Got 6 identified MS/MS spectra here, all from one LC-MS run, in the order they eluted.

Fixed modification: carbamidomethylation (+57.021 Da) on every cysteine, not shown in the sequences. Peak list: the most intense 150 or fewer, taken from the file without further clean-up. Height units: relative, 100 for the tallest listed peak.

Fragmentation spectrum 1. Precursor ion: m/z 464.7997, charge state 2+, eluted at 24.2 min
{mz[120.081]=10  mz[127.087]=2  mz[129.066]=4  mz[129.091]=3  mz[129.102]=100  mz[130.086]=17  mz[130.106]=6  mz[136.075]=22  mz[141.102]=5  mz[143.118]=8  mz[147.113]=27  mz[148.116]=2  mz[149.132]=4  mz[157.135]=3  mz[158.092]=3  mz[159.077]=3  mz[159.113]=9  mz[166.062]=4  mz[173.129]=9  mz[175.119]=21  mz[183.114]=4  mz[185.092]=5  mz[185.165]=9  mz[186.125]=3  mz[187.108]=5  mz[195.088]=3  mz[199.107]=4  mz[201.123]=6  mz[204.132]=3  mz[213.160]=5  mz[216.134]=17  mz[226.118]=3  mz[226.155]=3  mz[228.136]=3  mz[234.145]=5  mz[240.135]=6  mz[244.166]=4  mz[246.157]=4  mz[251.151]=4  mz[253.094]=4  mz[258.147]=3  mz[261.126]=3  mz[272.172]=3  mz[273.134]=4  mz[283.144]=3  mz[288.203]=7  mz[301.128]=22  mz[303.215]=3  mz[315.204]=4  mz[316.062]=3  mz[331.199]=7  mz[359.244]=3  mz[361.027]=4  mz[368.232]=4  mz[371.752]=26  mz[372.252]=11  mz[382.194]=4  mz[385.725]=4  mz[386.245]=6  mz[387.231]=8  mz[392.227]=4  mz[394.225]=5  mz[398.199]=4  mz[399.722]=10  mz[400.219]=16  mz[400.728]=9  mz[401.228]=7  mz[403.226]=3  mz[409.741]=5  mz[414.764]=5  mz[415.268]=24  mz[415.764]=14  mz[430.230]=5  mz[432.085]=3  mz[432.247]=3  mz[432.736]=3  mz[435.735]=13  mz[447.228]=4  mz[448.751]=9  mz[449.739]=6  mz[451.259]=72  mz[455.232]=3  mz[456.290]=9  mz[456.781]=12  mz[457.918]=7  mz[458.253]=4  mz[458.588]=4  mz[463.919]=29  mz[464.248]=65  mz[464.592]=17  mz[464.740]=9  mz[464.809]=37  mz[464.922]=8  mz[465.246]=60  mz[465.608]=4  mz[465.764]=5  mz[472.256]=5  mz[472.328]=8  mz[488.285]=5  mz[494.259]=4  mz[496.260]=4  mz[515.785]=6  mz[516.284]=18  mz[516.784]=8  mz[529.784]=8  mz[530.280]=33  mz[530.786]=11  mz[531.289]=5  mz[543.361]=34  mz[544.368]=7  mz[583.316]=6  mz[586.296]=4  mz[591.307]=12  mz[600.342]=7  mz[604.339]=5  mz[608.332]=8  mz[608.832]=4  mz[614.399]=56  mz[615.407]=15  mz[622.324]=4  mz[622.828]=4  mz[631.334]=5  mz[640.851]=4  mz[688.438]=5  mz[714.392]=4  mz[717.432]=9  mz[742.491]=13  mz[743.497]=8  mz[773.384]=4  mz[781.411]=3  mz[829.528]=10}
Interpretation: VSKAAILAR
Confidence in the match: secure, 99%
Error: -1.8 ppm
Species: Homo sapiens
Annotation: 158.092 = y1-NH3 | 159.113 = a2 | 175.119 = y1 | 187.108 = b2 | 246.157 = y2 | 315.204 = b3 | 359.244 = y3 | 368.232 = b4-H2O | 371.752 = y7++ | 372.252 = y7++ isotope | 386.245 = b4 | 415.268 = y8++ | 456.290 = parent-NH3++ | 472.328 = y4 | 543.361 = y5 | 544.368 = y5 isotope | 614.399 = y6 | 615.407 = y6 isotope | 742.491 = y7 | 743.497 = y7 isotope | 829.528 = y8

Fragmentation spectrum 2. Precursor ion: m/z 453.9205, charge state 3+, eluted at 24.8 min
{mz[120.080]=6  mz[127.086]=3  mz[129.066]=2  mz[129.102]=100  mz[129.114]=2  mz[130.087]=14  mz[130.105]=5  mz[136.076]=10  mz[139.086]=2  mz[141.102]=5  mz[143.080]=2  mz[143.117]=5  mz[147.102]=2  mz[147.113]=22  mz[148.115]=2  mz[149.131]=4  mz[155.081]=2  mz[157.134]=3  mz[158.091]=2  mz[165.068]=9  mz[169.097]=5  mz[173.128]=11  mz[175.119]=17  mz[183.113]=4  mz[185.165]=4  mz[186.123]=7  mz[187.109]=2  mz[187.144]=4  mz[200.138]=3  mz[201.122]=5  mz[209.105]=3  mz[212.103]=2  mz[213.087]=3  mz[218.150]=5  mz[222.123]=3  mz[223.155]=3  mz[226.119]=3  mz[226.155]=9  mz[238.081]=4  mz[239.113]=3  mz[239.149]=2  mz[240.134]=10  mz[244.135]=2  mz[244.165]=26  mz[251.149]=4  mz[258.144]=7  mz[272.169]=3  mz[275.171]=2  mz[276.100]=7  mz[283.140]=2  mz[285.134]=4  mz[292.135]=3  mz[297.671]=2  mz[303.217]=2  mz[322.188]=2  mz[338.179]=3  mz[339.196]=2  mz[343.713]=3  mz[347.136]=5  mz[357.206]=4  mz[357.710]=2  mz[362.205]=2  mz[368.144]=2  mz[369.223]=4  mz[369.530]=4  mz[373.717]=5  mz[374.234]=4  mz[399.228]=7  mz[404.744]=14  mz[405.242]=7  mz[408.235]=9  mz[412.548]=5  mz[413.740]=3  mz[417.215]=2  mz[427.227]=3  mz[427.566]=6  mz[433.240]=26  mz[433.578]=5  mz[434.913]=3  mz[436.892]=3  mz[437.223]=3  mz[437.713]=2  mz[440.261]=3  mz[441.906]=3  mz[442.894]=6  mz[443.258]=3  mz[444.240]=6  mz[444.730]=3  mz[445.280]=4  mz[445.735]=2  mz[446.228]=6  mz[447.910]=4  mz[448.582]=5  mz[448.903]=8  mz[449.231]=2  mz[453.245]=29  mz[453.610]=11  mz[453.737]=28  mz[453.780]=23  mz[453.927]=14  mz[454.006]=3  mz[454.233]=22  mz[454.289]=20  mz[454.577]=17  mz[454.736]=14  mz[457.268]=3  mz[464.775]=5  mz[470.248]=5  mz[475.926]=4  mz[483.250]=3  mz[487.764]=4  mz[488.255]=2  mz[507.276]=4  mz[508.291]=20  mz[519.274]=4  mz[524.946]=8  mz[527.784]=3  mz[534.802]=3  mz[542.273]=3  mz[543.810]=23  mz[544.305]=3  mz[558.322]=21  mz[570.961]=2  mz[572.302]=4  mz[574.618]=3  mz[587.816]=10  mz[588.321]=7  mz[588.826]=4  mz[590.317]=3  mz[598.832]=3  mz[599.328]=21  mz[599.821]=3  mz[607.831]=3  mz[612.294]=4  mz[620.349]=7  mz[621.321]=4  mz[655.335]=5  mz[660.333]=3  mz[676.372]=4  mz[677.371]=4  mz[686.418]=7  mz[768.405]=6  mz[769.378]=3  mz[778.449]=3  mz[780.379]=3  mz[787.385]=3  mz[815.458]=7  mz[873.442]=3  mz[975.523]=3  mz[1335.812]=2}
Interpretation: GKSLKDEDVLQK
Confidence in the match: probable, 90%
Error: -0.6 ppm
Species: Homo sapiens
Annotation: 129.102 = y1-H2O | 130.087 = y1-NH3 | 130.105 = y1-H2O isotope | 147.113 = y1 | 148.115 = y1 isotope | 169.097 = b2-NH3 | 186.123 = b2 | 244.165 = y4++ | 258.144 = y2-NH3 | 275.171 = y2 | 434.913 = y11+++ | 437.223 = b8++ | 447.910 = parent-H2O+++ | 487.764 = y8++ | 544.305 = y9++ | 587.816 = y10++ | 588.321 = y10++ isotope | 588.826 = y10++ 2nd isotope | 873.442 = b8

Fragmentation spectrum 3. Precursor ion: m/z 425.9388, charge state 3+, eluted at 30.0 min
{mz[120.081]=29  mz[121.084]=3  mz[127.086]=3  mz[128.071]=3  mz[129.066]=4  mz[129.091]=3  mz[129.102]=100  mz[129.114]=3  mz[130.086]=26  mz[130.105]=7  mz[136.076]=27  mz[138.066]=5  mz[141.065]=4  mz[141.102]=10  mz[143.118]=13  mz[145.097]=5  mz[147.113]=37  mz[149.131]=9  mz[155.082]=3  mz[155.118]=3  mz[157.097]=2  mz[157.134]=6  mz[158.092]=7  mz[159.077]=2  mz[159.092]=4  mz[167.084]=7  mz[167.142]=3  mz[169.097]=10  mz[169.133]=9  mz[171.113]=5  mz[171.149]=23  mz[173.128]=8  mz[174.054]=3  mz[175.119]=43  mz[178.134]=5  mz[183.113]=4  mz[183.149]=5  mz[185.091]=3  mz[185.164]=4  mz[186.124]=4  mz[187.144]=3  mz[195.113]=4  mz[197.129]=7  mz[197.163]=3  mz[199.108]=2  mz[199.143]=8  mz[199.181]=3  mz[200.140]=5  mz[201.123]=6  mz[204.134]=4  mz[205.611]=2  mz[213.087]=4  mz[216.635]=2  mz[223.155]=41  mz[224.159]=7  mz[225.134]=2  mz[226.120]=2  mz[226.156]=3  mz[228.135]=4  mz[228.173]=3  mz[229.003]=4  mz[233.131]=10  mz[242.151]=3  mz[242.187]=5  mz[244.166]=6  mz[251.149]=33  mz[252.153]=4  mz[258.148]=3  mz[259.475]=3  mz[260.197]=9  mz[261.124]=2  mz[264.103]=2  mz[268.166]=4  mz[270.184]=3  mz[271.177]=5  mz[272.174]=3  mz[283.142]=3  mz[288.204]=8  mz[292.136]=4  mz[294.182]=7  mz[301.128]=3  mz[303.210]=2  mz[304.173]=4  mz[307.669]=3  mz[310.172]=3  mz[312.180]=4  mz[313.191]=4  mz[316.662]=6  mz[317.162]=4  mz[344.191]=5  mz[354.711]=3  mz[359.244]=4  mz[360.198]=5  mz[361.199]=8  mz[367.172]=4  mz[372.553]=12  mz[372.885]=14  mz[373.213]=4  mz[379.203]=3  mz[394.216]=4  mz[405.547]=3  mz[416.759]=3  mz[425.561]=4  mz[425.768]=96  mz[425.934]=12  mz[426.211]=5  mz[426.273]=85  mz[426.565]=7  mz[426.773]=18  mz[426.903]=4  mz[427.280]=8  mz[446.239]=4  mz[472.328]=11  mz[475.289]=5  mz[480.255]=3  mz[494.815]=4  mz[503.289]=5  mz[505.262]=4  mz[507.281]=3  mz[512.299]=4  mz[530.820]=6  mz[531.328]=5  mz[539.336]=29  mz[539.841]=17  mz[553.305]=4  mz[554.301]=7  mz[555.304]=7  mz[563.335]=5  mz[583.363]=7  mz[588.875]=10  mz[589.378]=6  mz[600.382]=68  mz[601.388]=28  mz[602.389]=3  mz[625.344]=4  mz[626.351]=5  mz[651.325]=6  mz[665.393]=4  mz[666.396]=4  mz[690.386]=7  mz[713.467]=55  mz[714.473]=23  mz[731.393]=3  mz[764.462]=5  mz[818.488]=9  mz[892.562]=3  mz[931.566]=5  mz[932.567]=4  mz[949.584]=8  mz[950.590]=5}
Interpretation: VVKGKVEYLLK
Confidence in the match: secure, 99%
Error: -1.3 ppm
Species: Homo sapiens
Annotation: 129.102 = y1-H2O | 130.086 = y1-NH3 | 130.105 = y1-H2O isotope | 136.076 = Imm-Y | 147.113 = y1 | 155.118 = b3-H2O++ | 171.149 = a2 | 187.144 = y3++ | 199.143 = b2 | 242.187 = y2-H2O | 260.197 = y2 | 475.289 = y8++ | 530.820 = y9-NH3++ | 539.336 = y9++ | 539.841 = y9++ isotope | 588.875 = y10++ | 589.378 = y10++ isotope | 665.393 = y5 | 764.462 = y6 | 892.562 = y7 | 931.566 = y8-H2O | 932.567 = y8-H2O isotope | 949.584 = y8 | 950.590 = y8 isotope

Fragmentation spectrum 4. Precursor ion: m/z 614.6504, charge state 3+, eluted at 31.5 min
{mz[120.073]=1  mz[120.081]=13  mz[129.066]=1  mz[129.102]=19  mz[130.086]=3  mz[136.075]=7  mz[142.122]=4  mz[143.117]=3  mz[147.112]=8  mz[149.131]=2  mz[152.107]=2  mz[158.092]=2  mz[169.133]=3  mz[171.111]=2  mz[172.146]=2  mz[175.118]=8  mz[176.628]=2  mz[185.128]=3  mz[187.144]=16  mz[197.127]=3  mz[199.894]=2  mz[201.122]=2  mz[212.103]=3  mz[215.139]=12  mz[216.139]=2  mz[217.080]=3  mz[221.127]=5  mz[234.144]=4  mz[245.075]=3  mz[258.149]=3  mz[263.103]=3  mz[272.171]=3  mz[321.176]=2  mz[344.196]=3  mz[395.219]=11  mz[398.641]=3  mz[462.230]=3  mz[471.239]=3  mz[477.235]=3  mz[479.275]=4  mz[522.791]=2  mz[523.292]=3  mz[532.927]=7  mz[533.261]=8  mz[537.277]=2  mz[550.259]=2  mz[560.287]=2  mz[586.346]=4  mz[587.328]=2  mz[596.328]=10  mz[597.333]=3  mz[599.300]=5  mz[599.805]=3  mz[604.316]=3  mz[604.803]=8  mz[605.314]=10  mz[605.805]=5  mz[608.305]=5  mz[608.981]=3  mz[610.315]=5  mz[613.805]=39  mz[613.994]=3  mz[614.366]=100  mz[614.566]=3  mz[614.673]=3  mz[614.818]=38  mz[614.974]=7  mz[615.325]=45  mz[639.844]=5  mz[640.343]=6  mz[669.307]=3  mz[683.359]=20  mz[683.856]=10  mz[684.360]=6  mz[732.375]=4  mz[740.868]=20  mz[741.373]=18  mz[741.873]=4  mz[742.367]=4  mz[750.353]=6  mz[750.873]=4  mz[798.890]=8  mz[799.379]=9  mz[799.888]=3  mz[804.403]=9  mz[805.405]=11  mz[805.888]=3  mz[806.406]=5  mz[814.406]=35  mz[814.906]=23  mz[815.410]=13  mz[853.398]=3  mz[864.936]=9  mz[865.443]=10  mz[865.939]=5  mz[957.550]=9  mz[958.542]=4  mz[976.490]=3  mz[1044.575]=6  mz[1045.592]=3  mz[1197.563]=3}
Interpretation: LTFDSSFSPNTGKKNAK
Confidence in the match: secure, 99%
Error: -1.4 ppm
Species: Homo sapiens
Annotation: 120.081 = Imm-F | 129.102 = y1-H2O | 130.086 = y1-NH3 | 147.112 = y1 | 187.144 = a2 | 197.127 = b2-H2O | 201.122 = y2-NH3 | 212.103 = int PN | 215.139 = b2 | 263.103 = int FD | 344.196 = b3-H2O | 477.235 = b4 | 479.275 = y9++ | 522.791 = y10++ | 523.292 = y10++ isotope | 587.328 = y11-H2O++ | 596.328 = y11++ | 608.981 = parent-NH3+++ | 639.844 = y12++ | 640.343 = y12++ isotope | 683.359 = y13++ | 683.856 = y13++ isotope | 684.360 = y13++ 2nd isotope | 740.868 = y14++ | 741.373 = y14++ isotope | 741.873 = y14++ 2nd isotope | 804.403 = b15-NH3++ | 805.405 = y15-H2O++ | 805.888 = y15-NH3++ | 814.406 = y15++ | 814.906 = y15++ isotope | 815.410 = y15++ 2nd isotope | 864.936 = y16++ | 865.443 = y16++ isotope | 865.939 = y16++ 2nd isotope | 957.550 = y9 | 1044.575 = y10 | 1197.563 = b11

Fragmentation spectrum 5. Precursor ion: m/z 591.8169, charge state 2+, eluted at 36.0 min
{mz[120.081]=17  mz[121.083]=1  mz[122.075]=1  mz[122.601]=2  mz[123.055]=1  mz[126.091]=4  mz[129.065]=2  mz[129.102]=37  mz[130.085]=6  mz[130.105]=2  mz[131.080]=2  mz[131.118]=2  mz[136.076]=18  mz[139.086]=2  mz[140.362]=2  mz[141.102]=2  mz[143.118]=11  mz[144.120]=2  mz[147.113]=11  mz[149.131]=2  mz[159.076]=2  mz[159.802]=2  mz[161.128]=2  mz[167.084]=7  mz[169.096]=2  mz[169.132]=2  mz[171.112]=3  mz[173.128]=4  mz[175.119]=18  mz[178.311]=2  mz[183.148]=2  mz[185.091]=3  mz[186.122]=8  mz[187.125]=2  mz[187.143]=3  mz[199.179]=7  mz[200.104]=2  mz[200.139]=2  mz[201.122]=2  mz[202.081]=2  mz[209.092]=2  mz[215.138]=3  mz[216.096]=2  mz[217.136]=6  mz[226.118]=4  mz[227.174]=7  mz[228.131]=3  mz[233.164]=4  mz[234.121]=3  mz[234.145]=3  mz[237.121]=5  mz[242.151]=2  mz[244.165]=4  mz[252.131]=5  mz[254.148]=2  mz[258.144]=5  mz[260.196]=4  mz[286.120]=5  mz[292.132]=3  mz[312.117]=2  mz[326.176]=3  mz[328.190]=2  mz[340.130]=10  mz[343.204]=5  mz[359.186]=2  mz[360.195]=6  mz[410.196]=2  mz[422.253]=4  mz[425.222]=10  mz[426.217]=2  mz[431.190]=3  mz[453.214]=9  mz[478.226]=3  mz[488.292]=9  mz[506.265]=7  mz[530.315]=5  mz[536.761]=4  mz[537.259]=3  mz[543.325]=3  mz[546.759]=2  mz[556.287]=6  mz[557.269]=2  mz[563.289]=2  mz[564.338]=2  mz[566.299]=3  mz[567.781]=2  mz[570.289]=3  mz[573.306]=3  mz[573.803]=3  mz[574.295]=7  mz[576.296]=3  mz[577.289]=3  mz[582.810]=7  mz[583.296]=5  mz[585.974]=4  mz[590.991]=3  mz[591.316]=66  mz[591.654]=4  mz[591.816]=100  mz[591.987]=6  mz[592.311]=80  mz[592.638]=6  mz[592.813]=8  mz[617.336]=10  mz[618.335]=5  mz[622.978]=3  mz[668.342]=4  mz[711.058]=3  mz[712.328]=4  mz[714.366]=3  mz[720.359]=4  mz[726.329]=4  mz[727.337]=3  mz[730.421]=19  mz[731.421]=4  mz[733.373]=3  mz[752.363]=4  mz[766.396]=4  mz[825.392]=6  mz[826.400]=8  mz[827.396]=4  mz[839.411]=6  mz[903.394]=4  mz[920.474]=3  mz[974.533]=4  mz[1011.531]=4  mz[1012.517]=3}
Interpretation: [Gln->pyro-Glu]-QPMILEKGQR
Confidence in the match: secure, 99%
Error: -2.9 ppm
Species: Homo sapiens
Annotation: 175.119 = y1 | 209.092 = b2 | 340.130 = b3 | 360.195 = y3 | 422.253 = y7++ | 425.222 = a4 | 453.214 = b4 | 488.292 = y4 | 566.299 = b5 | 582.810 = parent-H2O++ | 583.296 = parent-NH3++ | 591.816 = parent++ | 617.336 = y5 | 618.335 = y5 isotope | 730.421 = y6 | 731.421 = y6 isotope | 974.533 = y8

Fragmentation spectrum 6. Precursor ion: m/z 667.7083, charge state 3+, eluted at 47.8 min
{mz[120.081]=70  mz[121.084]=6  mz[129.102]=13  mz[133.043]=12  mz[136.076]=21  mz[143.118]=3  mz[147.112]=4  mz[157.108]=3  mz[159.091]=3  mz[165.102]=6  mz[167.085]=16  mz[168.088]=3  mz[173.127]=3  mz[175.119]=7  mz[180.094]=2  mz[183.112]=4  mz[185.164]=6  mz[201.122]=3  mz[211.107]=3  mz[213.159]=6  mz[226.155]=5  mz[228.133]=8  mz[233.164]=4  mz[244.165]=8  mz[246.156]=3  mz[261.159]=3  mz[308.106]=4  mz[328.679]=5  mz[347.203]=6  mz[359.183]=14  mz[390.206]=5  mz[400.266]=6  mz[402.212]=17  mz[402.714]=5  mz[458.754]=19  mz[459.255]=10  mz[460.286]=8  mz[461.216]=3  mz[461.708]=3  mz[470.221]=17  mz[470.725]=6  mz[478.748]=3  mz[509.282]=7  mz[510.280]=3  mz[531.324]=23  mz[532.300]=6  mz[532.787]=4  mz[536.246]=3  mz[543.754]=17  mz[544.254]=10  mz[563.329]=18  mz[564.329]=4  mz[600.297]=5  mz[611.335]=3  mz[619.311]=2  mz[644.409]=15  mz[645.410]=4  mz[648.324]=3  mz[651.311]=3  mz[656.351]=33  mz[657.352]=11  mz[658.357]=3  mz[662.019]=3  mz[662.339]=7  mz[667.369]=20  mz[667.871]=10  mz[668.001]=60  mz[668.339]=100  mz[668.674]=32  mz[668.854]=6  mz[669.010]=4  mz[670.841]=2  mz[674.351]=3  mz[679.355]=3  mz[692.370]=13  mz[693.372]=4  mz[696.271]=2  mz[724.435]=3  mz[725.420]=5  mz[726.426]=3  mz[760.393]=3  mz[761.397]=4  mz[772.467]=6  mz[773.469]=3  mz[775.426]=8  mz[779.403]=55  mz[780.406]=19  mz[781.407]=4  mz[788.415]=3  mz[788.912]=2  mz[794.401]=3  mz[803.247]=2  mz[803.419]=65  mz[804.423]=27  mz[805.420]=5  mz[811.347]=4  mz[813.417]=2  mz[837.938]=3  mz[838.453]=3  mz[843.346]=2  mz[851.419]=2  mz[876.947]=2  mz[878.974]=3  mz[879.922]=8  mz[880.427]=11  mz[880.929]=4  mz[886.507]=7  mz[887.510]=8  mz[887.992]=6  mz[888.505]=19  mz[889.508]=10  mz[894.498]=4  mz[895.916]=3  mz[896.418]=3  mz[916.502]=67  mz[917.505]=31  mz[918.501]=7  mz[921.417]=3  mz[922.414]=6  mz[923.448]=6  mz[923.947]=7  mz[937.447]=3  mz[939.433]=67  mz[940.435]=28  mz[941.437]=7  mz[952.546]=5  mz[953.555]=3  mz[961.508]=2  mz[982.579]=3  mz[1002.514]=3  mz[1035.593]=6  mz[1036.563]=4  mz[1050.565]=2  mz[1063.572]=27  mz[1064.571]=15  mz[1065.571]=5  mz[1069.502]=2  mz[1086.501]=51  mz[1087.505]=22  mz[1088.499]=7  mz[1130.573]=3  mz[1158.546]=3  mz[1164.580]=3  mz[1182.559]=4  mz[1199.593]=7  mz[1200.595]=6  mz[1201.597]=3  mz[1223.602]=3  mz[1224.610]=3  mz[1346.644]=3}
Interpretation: LNPKTGLIDYNQLALTAR
Confidence in the match: probable, 90%
Error: -1.2 ppm
Species: Homo sapiens
Annotation: 136.076 = Imm-Y | 157.108 = y1-H2O | 165.102 = y3-H2O++ | 175.119 = y1 | 211.107 = b2-NH3 | 228.133 = b2 | 246.156 = y2 | 347.203 = y3 | 460.286 = y4 | 531.324 = y5 | 644.409 = y6 | 645.410 = y6 isotope | 670.841 = b12-NH3++ | 679.355 = b12++ | 724.435 = b7 | 772.467 = y7 | 773.469 = y7 isotope | 878.974 = y16-NH3++ | 886.507 = y8 | 887.510 = y8 isotope | 952.546 = b9 | 953.555 = b9 isotope
Likely co-fragmented peptide: RPPSAFFLFCSEYRPK (3+), giving 147.112 = y1 | 244.165 = y2 | 400.266 = y3 | 509.282 = b5 | 563.329 = y4 | 656.351 = b6 | 692.370 = y5 | 779.403 = y6 | 803.419 = b7 | 916.502 = b8 | 939.433 = y7 | 1063.572 = b9 | 1086.501 = y8 | 1199.593 = y9 | 1223.602 = b10

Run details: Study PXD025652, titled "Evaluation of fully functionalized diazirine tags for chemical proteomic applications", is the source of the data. The sample derives from Homo sapiens. Digestion protease: trypsin. Fragmentation: HCD; instrument: Orbitrap Fusion Lumos.